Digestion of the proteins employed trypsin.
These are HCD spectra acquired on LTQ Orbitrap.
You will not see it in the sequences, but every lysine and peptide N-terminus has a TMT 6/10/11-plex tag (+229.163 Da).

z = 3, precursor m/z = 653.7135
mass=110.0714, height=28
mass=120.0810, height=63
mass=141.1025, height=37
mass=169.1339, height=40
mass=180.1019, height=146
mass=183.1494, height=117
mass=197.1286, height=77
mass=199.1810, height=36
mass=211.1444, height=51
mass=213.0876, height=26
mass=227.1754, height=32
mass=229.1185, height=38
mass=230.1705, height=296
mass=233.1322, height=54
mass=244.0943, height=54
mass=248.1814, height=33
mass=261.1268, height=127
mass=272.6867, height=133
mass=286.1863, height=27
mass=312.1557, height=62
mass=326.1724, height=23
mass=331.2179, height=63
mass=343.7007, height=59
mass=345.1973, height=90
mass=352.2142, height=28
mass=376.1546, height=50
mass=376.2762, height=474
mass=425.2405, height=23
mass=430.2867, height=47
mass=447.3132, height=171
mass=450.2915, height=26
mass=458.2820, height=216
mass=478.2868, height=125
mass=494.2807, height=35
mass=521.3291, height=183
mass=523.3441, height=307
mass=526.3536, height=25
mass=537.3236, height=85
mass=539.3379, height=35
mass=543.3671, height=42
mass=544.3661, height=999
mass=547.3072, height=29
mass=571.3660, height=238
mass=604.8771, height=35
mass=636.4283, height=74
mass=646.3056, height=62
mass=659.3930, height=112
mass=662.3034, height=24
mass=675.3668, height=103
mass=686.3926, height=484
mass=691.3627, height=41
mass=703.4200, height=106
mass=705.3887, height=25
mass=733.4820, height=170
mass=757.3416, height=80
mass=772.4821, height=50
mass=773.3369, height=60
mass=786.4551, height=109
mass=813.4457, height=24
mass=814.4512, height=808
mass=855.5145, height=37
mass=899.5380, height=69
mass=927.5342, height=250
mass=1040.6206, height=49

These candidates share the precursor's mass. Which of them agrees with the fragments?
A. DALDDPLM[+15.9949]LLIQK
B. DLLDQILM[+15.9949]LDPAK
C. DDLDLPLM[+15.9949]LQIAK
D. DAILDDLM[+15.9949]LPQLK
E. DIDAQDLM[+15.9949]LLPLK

Pick B, DLLDQILM[+15.9949]LDPAK. How many b and y ions match? 2 for A, 13 for B, 3 for C, 2 for D and 3 for E.

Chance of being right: 99%
Fragment annotation: y3 (544.3661) | b5 (814.4512) | b4 (686.3926) | y1 (376.2762) | cleaved tag (230.1705) | b6 (927.5342) | b3 (571.3660) | b2 (458.2820) | y2 (447.3132) | y3 2+ (272.6867) | int. LM[+15.9949] (261.1268) | y4 (659.3930) | a5 (786.4551) | b1 (345.1973) | a6 (899.5380) | int. DQ (244.0943) | int. LM[+15.9949]-CO (233.1322) | int. M[+15.9949]LD (376.1546) | y5 (772.4821) | b7 (1040.6206) | a2 (430.2867) | a3 (543.3671) | int. LD (229.1185) | y6-CH4SO (855.5145) | int. LL-CO (199.1810) | int. LL (227.1754) | int. DP (213.0876) | y3-H2O (526.3536) | int. LDP (326.1724)